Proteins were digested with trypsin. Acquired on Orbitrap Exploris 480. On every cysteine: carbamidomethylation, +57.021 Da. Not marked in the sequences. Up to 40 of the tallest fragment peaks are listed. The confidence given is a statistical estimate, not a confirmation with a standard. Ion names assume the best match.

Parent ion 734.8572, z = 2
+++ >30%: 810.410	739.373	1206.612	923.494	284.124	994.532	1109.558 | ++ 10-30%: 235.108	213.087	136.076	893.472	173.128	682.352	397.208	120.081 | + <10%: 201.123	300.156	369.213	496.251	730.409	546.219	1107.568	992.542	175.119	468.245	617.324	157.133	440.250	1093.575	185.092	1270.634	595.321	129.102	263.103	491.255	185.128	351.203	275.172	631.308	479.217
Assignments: 175.119 = y1 +R, 496.251 = y4 +YSA, 595.321 = y5 +V, 682.352 = y6 +S, 739.373 = y7 +G, 810.410 = y8 +A, 923.494 = y9 +L, 994.532 = y10 +A, 1109.558 = y11 +D, 1206.612 = y12 +P, 263.103 = b2 +DF, 546.219 = b5 +PDA, 235.108 = a2, 157.133 = int(AL-CO), 185.092 = int(PD-CO), 185.128 = int(AL), 213.087 = int(PD), 284.124 = int(PDA), 300.156 = int(DAL), 397.208 = int(PDAL), 468.245 = int(PDALA), 120.081 = immonium F, 136.076 = immonium Y
Best hit: DFPDALAGSVYSAR
Confidence: 99%
Other contenders: none
Mods: none
Calculated mass: 1467.6994 Da
Intensity explained: 83%
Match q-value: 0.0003